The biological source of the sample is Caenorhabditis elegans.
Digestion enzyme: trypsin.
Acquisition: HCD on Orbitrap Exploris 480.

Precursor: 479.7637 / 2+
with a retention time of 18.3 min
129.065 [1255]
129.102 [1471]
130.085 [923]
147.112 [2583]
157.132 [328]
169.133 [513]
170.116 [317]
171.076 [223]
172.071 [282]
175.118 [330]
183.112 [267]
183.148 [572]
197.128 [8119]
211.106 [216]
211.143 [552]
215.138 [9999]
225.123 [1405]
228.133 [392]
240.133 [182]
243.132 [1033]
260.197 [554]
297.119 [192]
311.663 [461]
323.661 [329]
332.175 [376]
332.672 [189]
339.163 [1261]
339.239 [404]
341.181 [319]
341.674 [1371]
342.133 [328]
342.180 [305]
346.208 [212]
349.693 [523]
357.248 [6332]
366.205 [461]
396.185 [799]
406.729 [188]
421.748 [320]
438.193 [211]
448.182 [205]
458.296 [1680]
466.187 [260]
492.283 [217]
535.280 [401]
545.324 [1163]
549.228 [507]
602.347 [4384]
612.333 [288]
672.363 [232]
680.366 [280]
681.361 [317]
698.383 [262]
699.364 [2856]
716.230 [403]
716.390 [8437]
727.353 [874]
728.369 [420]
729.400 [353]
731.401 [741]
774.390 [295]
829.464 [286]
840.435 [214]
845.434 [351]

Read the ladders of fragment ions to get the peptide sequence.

Neutral precursor mass: 957.513 Da, from m/z 479.7637 at charge 2+.

From the C-terminus, the y series, with water plus one proton (19.018) as its origin:
y1 147.112: +128.094 = K
y2 260.197: +113.085 = L/I
y3 357.248: +97.051 = P
y4 458.296: +101.048 = T
y5 545.324: +87.028 = S
y6 602.347: +57.023 = G
y7 716.390: +114.043 = N
y8 829.464: +113.074 = L/I
Going from the last y ion to the whole peptide (MH+): 129.06 = E

The peptide assignment is EINGSTPLK, for which the calculated mass is 957.513 Da. The steps do not tell L from I, so the letters chosen there are not shown by the ladders.

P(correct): 99%
Explained peaks: y1-H2O 129.102, y1-NH3 130.085, y1 147.112, int NG 172.071, int PL-CO 183.148, int PL 211.143, a2 215.138, b2-H2O 225.123, int IN 228.133, b2 243.132, y2 260.197, b3-H2O 339.163, y3-H2O 339.239, y7-H2O 2+ 349.693, y3 357.248, b4-H2O 396.185, y8-NH3 2+ 406.729, y4 458.296, y5 545.324, y6 602.347, y7-H2O 698.383, y7-NH3 699.364, y7 716.390, y8 829.464